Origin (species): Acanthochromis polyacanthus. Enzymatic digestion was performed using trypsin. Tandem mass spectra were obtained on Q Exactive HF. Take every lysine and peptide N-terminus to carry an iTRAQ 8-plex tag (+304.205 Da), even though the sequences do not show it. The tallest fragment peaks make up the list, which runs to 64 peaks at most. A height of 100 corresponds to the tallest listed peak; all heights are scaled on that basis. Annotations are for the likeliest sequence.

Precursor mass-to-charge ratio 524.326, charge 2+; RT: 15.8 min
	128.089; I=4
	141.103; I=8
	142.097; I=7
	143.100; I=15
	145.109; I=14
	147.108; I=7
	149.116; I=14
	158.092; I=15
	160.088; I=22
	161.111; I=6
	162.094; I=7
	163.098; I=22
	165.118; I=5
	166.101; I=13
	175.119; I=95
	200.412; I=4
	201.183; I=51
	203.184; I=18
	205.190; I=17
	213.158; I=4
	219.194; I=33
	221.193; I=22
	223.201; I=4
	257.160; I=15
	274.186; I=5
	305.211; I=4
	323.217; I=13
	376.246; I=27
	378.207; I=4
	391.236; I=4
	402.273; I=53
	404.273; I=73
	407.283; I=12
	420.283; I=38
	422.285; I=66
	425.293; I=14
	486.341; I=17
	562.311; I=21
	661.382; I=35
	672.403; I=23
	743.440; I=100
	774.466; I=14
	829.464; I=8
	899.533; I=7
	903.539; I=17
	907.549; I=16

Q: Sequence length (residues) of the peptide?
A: A total of 7 residues.

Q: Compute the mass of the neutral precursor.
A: From (m/z − 1.00728) × 2 we get 1046.637 Da.

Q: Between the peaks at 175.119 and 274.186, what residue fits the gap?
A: The separation is 99.067, consistent with valine (V) at residue mass 99.068.

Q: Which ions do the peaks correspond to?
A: y1 +R 175.119, y2 +V 274.186, y4 +VL 486.341, y6 +GE 672.403, b1 +A 376.246, b3 +GE 562.311, b4 +V 661.382, b5 +L 774.466, y1-NH3 158.092, y2-NH3 257.160, tag ion 305.211

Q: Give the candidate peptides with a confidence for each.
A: AGEVLVR [almost certain, 98%]